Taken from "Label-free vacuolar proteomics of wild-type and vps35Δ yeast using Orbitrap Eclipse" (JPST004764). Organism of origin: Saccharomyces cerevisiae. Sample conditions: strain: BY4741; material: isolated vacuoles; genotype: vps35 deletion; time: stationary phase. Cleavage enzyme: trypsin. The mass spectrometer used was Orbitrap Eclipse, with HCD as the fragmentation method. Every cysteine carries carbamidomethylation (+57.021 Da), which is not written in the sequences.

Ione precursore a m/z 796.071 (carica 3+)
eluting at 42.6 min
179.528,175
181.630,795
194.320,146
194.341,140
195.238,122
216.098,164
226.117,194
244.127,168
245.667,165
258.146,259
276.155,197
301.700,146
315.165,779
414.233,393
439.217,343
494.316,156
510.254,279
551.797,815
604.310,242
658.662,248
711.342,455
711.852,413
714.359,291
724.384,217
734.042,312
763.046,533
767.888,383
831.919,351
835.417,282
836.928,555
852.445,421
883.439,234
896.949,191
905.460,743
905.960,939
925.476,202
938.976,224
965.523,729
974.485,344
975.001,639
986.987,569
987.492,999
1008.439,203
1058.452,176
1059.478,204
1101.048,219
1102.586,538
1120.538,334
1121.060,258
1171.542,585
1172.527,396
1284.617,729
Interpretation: VSGAVYHGGDDLIHLQTIAYEK [near certain]
Modifications: none | Elemental formula: C107H164N28O34 | Theoretical neutral mass: 2385.1965 Da | Matched intensity: 72% | Neutral mass: 2385.191 Da | Residues whose order the peaks leave open: G8-D11, T17-I18
Peak assignments:
| m/z | ion |
|---|---|
| 276.155 | y2 |
| 439.217 | y3 |
| 510.254 | y4 |
| 724.384 | y6 |
| 852.445 | y7 |
| 965.523 | y8 |
| 1102.586 | y9 |
| 551.797 | y9 2+ |
| 836.928 | y15 2+ |
| 905.460 | y16 2+ |
| 986.987 | y17 2+ |
| 734.042 | y20 3+ |
| 763.046 | y21 3+ |
| 244.127 | b3 |
| 315.165 | b4 |
| 414.233 | b5 |
| 714.359 | b7 |
| 1058.452 | b11 |
| 1171.542 | b12 |
| 1284.617 | b13 |
| 711.342 | b14 2+ |
| 767.888 | b15 2+ |
| 831.919 | b16 2+ |
| 938.976 | b18 2+ |
| 1120.538 | b21 2+ |
| 258.146 | y2-H2O |
| 835.417 | y7-NH3 |
| 896.949 | y16-NH3 2+ |
| 226.117 | b3-H2O |
| 216.098 | internal SGA |
| 905.960 | y16 2+ isotope |
| 987.492 | y17 2+ isotope |